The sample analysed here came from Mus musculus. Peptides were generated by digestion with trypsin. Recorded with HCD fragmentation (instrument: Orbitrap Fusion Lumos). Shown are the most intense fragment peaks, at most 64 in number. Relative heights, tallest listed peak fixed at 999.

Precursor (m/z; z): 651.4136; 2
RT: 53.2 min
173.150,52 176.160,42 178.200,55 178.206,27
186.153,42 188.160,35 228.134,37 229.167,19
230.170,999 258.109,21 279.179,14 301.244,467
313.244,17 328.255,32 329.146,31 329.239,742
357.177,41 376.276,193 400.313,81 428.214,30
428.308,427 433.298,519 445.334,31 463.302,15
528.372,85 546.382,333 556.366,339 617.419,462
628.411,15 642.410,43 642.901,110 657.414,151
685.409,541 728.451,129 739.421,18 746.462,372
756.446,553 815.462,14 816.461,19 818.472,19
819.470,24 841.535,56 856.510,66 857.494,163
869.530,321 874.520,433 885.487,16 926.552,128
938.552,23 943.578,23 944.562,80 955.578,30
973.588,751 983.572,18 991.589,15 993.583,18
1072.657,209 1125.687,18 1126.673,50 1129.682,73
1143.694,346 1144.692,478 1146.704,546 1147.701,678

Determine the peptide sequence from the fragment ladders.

In neutral form, the 2+ precursor at m/z 651.4136 has a mass of 1300.813 Da.

y series read C-terminus first; origin at water plus a proton (19.018):
y1 376.276: +357.258 = K(+229.16)
y2 433.298: +57.022 = G
y3 546.382: +113.084 = L/I
y4 617.419: +71.037 = A
y5 746.462: +129.043 = E
y6 874.520: +128.058 = Q
y7 973.588: +99.068 = V
Gap between the last y ion and the whole peptide (MH+): 328.23 = V with the terminal +229.16

From the N-terminus, the b series, with one proton (1.007) as its origin:
b1 329.239: +328.232 = V with the terminal +229.16
b2 428.308: +99.069 = V
b3 556.366: +128.058 = Q
b4 685.409: +129.043 = E
b5 756.446: +71.037 = A
b6 869.530: +113.084 = L/I
b7 926.552: +57.022 = G
What is left from the last b ion to MH+ less water: 357.26 = K(+229.16)

This spectrum was matched to (tmt)-VVQEALGK(tmt), which has a computed mass of 1300.812 Da. Note that the steps do not separate L from I.

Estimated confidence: firm, 99%
Identified fragments: 228.134 (int VQ) | 230.170 (cleaved tag) | 258.109 (int QE) | 301.244 (a1) | 329.146 (int QEA) | 329.239 (b1) | 357.177 (int VQE) | 376.276 (y1) | 400.313 (a2) | 428.214 (int VQEA) | 428.308 (b2) | 433.298 (y2) | 528.372 (a3) | 546.382 (y3) | 556.366 (b3) | 617.419 (y4) | 642.410 (precursor-H2O^2) | 642.901 (precursor-NH3^2) | 657.414 (a4) | 685.409 (b4) | 728.451 (y5-H2O) | 739.421 (b5-NH3) | 746.462 (y5) | 756.446 (b5) | 841.535 (a6) | 856.510 (y6-H2O) | 857.494 (y6-NH3) | 869.530 (b6) | 874.520 (y6) | 926.552 (b7) | 955.578 (y7-H2O) | 973.588 (y7)